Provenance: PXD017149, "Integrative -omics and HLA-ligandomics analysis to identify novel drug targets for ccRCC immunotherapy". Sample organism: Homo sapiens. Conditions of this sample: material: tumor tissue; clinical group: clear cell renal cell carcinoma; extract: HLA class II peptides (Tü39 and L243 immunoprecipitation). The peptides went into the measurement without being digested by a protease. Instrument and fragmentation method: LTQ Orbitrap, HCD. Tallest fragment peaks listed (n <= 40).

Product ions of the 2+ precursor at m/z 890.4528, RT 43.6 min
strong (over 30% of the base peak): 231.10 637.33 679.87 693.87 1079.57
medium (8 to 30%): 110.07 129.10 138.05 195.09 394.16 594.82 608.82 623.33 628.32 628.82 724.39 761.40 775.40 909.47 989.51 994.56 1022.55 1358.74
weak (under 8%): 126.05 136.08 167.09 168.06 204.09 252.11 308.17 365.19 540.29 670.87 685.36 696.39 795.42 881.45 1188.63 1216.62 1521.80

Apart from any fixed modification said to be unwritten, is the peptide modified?
No, nothing to report.

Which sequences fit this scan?
GPHRYIANLGHGLYPD (confidence 98%)

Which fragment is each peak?
110.07 -> H immonium | 136.08 -> Y immonium | 167.09 -> internal GH-CO | 195.09 -> internal GH | 231.10 -> y_2 | 252.11 -> internal GHG | 308.17 -> internal LGH | 365.19 -> internal LGHG | 394.16 -> y_3 | 540.29 -> b_10 2+ | 608.82 -> b_11 2+ | 628.32 -> b_12-H2O 2+ | 628.82 -> b_12-NH3 2+ | 637.33 -> b_12 2+ | 685.36 -> b_13-NH3 2+ | 693.87 -> b_13 2+ | 696.39 -> a_6 | 724.39 -> b_6 | 775.40 -> b_14 2+ | 795.42 -> b_7 | 909.47 -> b_8 | 994.56 -> a_9 | 1022.55 -> b_9 | 1079.57 -> b_10 | 1188.63 -> a_11 | 1216.62 -> b_11

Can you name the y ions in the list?
y2 and y3.